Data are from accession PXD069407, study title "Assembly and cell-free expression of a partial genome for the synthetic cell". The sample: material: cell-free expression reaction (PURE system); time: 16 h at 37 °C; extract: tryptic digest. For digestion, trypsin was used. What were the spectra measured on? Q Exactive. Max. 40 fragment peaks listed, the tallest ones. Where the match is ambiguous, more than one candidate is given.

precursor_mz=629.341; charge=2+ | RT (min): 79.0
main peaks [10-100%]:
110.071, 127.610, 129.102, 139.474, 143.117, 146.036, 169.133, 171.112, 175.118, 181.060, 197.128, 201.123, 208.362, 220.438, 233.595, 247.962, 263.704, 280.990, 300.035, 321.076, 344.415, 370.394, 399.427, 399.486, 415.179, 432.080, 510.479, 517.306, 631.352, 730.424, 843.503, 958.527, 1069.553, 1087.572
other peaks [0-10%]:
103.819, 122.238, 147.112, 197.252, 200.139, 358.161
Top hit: AVEDLVNTQIR (very strong, 99%)
Theoretical neutral mass: 1256.6725 Da; Explained intensity: 50%; Backbone bonds with an ion: 7 of 10; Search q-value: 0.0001; Protein match: Alanine--tRNA ligase (alaS, P00957); Position in protein: 611-621
Fragment matches: 143.117 is a2; 171.112 is b2; 175.118 is y1; 358.161 is internal EDL; 415.179 is b4; 517.306 is y4; 631.352 is y5; 730.424 is y6; 843.503 is y7; 958.527 is y8; 1069.553 is y9-H2O; 1087.572 is y9